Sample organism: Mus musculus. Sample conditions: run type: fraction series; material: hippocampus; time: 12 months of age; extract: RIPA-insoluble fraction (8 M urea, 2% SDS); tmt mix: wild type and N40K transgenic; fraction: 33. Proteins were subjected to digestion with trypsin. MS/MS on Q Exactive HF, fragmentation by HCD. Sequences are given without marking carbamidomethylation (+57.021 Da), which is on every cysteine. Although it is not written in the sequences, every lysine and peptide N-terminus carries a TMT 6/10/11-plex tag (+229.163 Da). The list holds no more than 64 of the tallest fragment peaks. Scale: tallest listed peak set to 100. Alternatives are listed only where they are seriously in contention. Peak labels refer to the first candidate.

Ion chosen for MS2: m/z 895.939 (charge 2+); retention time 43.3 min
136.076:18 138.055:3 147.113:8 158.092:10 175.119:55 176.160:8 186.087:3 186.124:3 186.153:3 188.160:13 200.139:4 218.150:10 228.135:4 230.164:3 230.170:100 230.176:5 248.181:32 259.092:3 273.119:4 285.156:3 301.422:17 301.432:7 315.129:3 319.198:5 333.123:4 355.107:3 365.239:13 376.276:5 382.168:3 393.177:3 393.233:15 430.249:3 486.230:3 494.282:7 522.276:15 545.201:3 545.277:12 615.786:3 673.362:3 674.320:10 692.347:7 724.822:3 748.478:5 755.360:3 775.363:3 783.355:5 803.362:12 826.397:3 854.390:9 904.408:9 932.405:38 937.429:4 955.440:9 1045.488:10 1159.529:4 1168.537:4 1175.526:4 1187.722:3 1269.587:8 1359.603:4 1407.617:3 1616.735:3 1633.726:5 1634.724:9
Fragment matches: 175.12 -> y_1+; 673.36 -> y_6+; 1168.54 -> y_10+; 1269.59 -> y_11+; 393.23 -> b_1+; 522.28 -> b_2+; 783.36 -> b_4+; 854.39 -> b_5+; 955.44 -> b_6+; 1175.53 -> b_8+; 1616.74 -> b_12+; 158.09 -> y_1-NH3+; 273.12 -> y_2-NH3+; 486.23 -> y_4-NH3+; 937.43 -> b_6-H2O+; 365.24 -> a_1+; 494.28 -> a_2+; 755.36 -> a_4+; 826.40 -> a_5+; 285.16 -> internal GLN; 333.12 -> internal TCA; 393.18 -> internal ATYG; 136.08 -> Y immonium; 230.17 -> whole tag
First choice: YETCATYGLNVDR, 99%
Modified residues: only the fixed ones
Molecular formula: C74[13C]4H120N19[15N]O26S
Backbone bonds with an ion: 9 of 12
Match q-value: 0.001
From protein: Arf-GAP with GTPase, ANK repeat and PH domain-containing protein 2 (Agap2, Q3UHD9)
Protein positions: 539-551
Cleavage: one end was not made by the enzyme
Order not shown by the fragments: L9-D12